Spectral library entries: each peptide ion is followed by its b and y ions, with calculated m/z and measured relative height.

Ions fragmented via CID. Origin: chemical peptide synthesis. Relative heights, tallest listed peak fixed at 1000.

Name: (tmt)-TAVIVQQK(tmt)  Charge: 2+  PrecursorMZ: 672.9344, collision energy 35
331.218/310 "b1+", 366.234/10 "y4++", 376.276/480 "y1+", 402.255/540 "b2+", 472.311/40 "y6++", 501.323/870 "b3+", 504.334/410 "y2+", 507.829/40 "y7++", 614.407/1000 "b4+", 632.393/720 "y3+",
713.476/410 "b5+", 731.461/940 "y4+", 841.534/280 "b6+", 844.545/900 "y5+", 943.614/390 "y6+", 969.593/130 "b7+", 1014.651/420 "y7+"

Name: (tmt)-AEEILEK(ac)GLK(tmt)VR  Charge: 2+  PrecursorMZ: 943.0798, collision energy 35
274.187/20 "y2+", 301.207/120 "b1+", 430.250/360 "b2+", 486.332/60 "y6++", 550.853/30 "y7++", 559.292/780 "b3+", 571.319/60 "b8++", 607.395/40 "y8++", 627.861/50 "b9++", 631.445/200 "y3+",
663.937/160 "y9++", 672.377/620 "b4+", 728.458/180 "y10++", 744.529/140 "y4+", 785.461/600 "b5+", 792.980/180 "y11++", 801.551/600 "y5+", 806.490/390 "b10++", 856.024/480 "b11++", 914.503/1000 "b6+",
971.656/900 "y6+", 1084.609/380 "b7+", 1100.699/580 "y7+", 1141.630/160 "b8+", 1213.783/670 "y8+", 1254.714/120 "b9+", 1326.867/380 "y9+", 1455.910/220 "y10+", 1584.952/160 "y11+", 1611.972/140 "b10+",
1711.041/300 "b11+"

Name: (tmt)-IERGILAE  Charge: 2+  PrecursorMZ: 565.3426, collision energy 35
219.098/110 "y2+", 329.698/30 "y6++", 332.182/20 "y3+", 343.254/160 "b1+", 399.755/200 "b5++", 456.297/730 "b6++", 472.297/190 "b2+", 491.816/1000 "b7++", 502.287/20 "y5+", 628.398/70 "b3+",
658.388/170 "y6+", 685.419/20 "b4+", 787.431/150 "y7+", 798.503/90 "b5+", 911.588/120 "b6+", 982.625/50 "b7+"

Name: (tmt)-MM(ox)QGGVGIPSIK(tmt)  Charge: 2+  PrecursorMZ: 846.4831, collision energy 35
376.276/177 "y1+", 673.445/1000 "y4+", 786.529/59 "y5+", 906.438/118 "b7+", 1019.522/412 "b8+", 1056.661/118 "y9+", 1316.690/59 "b11+"

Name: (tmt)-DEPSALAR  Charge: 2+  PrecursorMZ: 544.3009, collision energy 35
175.119/150 "y1+", 246.156/20 "y2+", 345.197/480 "b1+", 359.240/20 "y3+", 430.277/40 "y4+", 474.240/660 "b2+", 517.309/40 "y5+", 571.292/20 "b3+", 614.362/1000 "y6+", 658.325/90 "b4+",
729.362/590 "b5+", 743.405/580 "y7+", 842.446/440 "b6+", 913.483/370 "b7+"

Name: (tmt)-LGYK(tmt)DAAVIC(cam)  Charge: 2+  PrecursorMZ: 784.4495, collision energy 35
292.133/20 "y2+", 343.254/30 "b1+", 518.316/510 "b5++", 553.834/80 "b6++", 563.339/20 "b3+", 589.353/490 "b7++", 638.887/870 "b8++", 648.302/10 "y6+", 695.429/1000 "b9++", 920.597/10 "b4+",
1005.560/10 "y7+", 1035.624/40 "b5+", 1106.661/20 "b6+", 1177.698/40 "b7+", 1225.645/40 "y9+", 1276.767/40 "b8+", 1389.851/30 "b9+"